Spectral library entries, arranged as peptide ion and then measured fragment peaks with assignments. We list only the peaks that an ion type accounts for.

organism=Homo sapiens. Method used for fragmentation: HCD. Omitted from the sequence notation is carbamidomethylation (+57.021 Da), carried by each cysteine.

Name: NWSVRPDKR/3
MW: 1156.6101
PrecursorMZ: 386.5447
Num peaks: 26
112.087 12 immonium R-17
158.093 17 y1-17
159.092 121 immonium W
159.113 35 internal-SV-28
175.119 267 y1
187.108 14 internal-SV
256.177 36 internal-VR
258.151 16 y4(2+)
273.135 198 a2
284.103 41 b2-17
285.204 29 y2-18
286.188 32 y2-17
301.131 16 b2
303.214 999 y2
336.202 33 y5(2+)
343.210 38 internal-SVR
369.190 36 internal-RPD
377.221 18 y6-17(2+)
380.869 67 parent-17(3+)
419.695 12 b7-17(2+)
420.739 40 y7-17(2+)
429.252 510 y7(2+)
468.257 275 internal-VRPD
513.780 13 y8-17(2+)
515.293 93 y4
522.291 66 y8(2+)
Est. probability: 99%

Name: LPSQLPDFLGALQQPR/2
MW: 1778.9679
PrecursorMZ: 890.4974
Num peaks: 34
120.082 39 immonium F
175.121 68 y1
183.151 68 a2
185.094 33 internal-PS
185.131 37 internal-AL
211.147 70 b2
213.089 34 internal-PD
216.100 88 internal-SQ
242.153 117 internal-QL
272.175 86 y2
295.144 84 internal-PSQ-18
298.180 30 b3
313.154 203 internal-PSQ
329.186 32 internal-SQL
355.239 56 internal-LGAL
398.245 79 a4
400.235 35 y3
408.229 66 b4-18
426.240 395 b4
511.331 219 a5
522.300 47 b5-17
528.295 43 y4
539.326 236 b5
641.386 50 y5
712.420 42 y6
769.441 174 y7
882.535 73 y8
1029.604 120 y9
1144.629 34 y10
1145.638 35 y10 M+1
1241.680 999 y11
1354.772 92 y12
1355.766 97 y12 M+1
1569.863 72 y14
Est. probability: 99%

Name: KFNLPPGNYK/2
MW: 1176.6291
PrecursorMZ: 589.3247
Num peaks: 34
120.082 310 immonium F
129.103 345 y1-18
130.087 16 y1-17
136.076 61 immonium Y
147.114 59 y1
234.124 34 internal-FN-28
258.161 46 b2-18
259.145 17 b2-17
262.120 476 internal-FN
269.126 55 internal-PGN
276.171 34 b2
310.177 58 y2
338.180 37 y6(2+)
366.178 80 internal-PPGN
372.204 18 b3-18
373.189 60 b3-17
375.204 49 internal-FNL
424.219 14 y3
432.191 43 internal-PGNY
475.303 60 a4
481.242 46 y4
485.286 16 b4-18
486.276 49 b4-17
503.300 35 b4
529.244 83 internal-PPGNY
561.272 36 y5-17
578.297 173 y5
658.328 113 y6-17
675.350 999 y6
788.434 71 y7
868.470 16 b8
885.450 20 y8-17
902.474 82 y8
1049.547 111 y9
Est. probability: 99%

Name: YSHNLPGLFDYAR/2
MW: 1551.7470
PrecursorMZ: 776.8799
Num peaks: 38
110.072 232 immonium H
120.081 60 immonium F
136.076 59 immonium Y
158.092 19 y1-17
175.119 107 y1
207.087 56 internal-SH-18
224.115 27 internal-HN-28
225.098 72 internal-SH
246.155 19 y2
252.109 223 internal-HN
268.167 31 internal-LPG
339.140 68 internal-SHN
365.193 52 internal-HNL
370.150 97 b3-18
388.161 113 b3
392.192 19 y3-17
409.220 327 y3
452.227 45 internal-SHNL
474.209 51 a4
484.195 29 b4-18
485.180 28 b4-17
502.204 178 b4
530.262 46 internal-PGLFD
587.294 68 a5
597.276 26 b5-18
598.266 33 b5-17
615.289 111 b5
643.324 22 y11-17(2+)
651.832 28 y11(2+)
652.333 31 y11(2+) M+1
671.315 45 y5
841.421 97 y7
921.447 40 y8-17
938.473 999 y8
1033.539 20 y9-18
1051.557 166 y9
1148.579 52 y10-17
1165.601 178 y10
Est. probability: 99%